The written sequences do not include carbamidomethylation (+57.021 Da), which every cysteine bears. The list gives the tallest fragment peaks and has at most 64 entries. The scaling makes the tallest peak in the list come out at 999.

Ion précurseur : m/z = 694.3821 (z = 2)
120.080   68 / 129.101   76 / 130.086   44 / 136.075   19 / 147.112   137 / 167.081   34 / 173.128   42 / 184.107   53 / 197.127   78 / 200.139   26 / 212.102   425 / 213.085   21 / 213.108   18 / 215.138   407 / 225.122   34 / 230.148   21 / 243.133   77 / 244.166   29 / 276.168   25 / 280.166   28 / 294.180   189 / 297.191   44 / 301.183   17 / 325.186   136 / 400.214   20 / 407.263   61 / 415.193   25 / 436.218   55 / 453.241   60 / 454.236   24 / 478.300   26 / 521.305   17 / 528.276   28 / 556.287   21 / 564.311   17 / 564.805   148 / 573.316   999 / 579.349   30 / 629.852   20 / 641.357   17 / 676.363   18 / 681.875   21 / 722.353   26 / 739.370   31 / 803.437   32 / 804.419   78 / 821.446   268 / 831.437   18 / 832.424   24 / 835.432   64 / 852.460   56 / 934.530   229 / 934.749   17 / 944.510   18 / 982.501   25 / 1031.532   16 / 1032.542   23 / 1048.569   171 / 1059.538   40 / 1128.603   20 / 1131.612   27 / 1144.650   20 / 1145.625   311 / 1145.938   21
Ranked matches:
* ELPNIQNTAIFK (99%)
PTMs: none
Chemical formula: C63H102N16O19
Calculated monoisotopic mass: 1386.7507 Da
Mass error: -0.8 ppm
Cleavages seen: 10 of 11
Species: Caenorhabditis elegans
Neutral mass: 1386.750 Da
Order not fixed by the main ion series: Q6-N7
Peaks accounted for: immonium F 120.080, y1-H2O 129.101, y1-NH3 130.086, y1 147.112, internal-PN-CO 184.107, internal-PN 212.102, a2 215.138, b2-H2O 225.122, b2 243.133, y2-H2O 276.168, y2 294.180, internal-LPN 325.186, internal-NTAI 400.214, y3 407.263, internal-QNTA 415.193, b4-H2O 436.218, internal-PNIQ 453.241, y4 478.300, y10-H2O 2+ 564.311, y10-NH3 2+ 564.805, y10 2+ 573.316, y5 579.349, y11 2+ 629.852, y6-NH3 676.363, y7-H2O 803.437, y7-NH3 804.419, y7 821.446, y8 934.530, y9 1048.569, y10-NH3 1128.603, y10 1145.625

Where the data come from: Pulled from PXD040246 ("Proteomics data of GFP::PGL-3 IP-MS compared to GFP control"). The analysed material came from Caenorhabditis elegans. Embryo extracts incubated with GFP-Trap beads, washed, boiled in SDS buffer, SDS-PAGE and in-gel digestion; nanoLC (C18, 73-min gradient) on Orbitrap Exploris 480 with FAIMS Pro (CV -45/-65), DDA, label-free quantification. Experimental condition: material: embryos; treatment: heat stress (26 °C); extract: GFP-Trap immunoprecipitation. The sample was digested using trypsin. The mass spectrometer used was Orbitrap Exploris 480, with HCD as the fragmentation method.